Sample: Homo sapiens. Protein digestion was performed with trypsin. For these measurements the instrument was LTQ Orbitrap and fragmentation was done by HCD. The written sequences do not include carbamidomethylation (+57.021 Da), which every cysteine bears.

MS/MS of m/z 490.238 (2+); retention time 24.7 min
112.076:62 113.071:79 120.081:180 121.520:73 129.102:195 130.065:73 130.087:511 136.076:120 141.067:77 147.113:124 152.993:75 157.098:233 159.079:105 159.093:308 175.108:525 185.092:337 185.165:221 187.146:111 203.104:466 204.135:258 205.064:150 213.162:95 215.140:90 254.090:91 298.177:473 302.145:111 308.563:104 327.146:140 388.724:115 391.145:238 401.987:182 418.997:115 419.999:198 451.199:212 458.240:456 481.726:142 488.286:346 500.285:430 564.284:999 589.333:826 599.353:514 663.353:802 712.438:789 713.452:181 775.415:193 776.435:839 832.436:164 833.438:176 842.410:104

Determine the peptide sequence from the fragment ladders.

Precursor record: m/z 490.238 | charge 2+ | neutral mass 978.461 Da.

For the y series, read from the C-terminus and start from water plus a proton (19.018):
y1 147.113: +128.095 = K
y2 204.135: +57.022 = G
y? 488.286: +284.151 = a gap, perhaps Q + R
y? 589.333: +101.047 = T
y? 775.415: +186.082 = W
y? 832.436: +57.021 = G
What remains between the final y ion and the whole peptide (MH+)? 147.03 = M(+15.99)

b series, N-terminal end first, starting from the mass of a proton (1.007):
b2 205.064: +204.057 = a gap, perhaps G + M(+15.99)
b3 391.145: +186.081 = W

Partial sequence: M[Oxidation]GWT[gap 284.151]GK.

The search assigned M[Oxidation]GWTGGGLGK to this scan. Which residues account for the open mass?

GGGL accounts for the 284.151 gap (calc. 284.148).
Whole peptide: calculated 978.459 Da, measured 978.461.

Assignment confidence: confident
Peaks accounted for: y1-H2O (129.102); y1-NH3 (130.087); b2-CH4SO (141.067); y1 (147.113); imm W (159.093); y2 (204.135); b2 (205.064); b3-CH4SO (327.146); b3 (391.145); precursor-CH4SO 2+ (458.240); precursor-NH3 2+ (481.726); y6 (488.286); y7 (589.333); y8 (775.415); y9 (832.436); y9 13C (833.438)
Likely also present: TTLVIM[Oxidation]ER, charge 2, m/z 489.77; its peaks: b2 (203.104); y3 (451.199); y4 (564.284); y5 (663.353); y6 (776.435)